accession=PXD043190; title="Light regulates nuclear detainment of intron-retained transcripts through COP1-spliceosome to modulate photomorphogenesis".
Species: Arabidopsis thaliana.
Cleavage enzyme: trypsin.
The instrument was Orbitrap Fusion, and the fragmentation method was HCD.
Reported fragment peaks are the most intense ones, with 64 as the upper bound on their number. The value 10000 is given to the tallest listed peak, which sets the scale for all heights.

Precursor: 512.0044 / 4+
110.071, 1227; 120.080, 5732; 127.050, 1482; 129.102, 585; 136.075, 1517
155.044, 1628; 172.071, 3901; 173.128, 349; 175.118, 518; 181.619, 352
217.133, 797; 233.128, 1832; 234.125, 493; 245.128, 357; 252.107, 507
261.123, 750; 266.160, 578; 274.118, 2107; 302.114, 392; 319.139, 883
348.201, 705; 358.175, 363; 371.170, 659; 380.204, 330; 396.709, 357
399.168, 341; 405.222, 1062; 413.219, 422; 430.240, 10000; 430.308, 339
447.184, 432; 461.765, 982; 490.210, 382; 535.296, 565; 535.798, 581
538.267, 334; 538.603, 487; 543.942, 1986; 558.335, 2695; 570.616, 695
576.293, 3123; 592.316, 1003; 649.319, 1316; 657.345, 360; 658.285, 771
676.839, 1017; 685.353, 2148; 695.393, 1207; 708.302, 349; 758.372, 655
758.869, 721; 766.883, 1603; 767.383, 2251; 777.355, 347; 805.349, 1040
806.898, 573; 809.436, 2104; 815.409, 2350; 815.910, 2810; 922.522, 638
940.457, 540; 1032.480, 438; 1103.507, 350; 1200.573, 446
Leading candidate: GNFPPYGENFINHKPTGR
Conf.: confident, 99%
Precursor mass error: -1.5 ppm; Matched intensity: 83%; Bonds covered: 13 of 17; Precursor neutral mass: 2043.988 Da
Assigned peaks: Imm-H = 110.07 | Imm-F = 120.08 | Imm-Y = 136.08 | b2-NH3 = 155.04 | b2 = 172.07 | y1 = 175.12 | internal-FP-CO = 217.13 | internal-PY-CO = 233.13 | internal-FP = 245.13 | internal-NH = 252.11 | internal-PY = 261.12 | internal-HK = 266.16 | b3-NH3 = 302.11 | b3 = 319.14 | y6^2 = 348.20 | internal-PPY = 358.18 | internal-NHK = 380.20 | y7-NH3^2 = 396.71 | b4-NH3 = 399.17 | y7^2 = 405.22 | y4 = 430.24 | internal-PYGE = 447.18 | y8^2 = 461.77 | y9^2 = 535.30 | y9^2 isotope = 535.80 | y14^3 = 543.94 | y5 = 558.34 | y15^3 = 576.29 | y10^2 = 592.32 | internal-PPYGEN = 658.29 | y12-NH3^2 = 676.84 | y12^2 = 685.35 | y6 = 695.39 | internal-PYGENF = 708.30 | y13-NH3^2 = 758.37 | y13-NH3^2 isotope = 758.87 | y13^2 = 766.88 | y13^2 isotope = 767.38 | y14-NH3^2 = 806.90 | y7 = 809.44 | y14^2 = 815.41 | y14^2 isotope = 815.91 | y8 = 922.52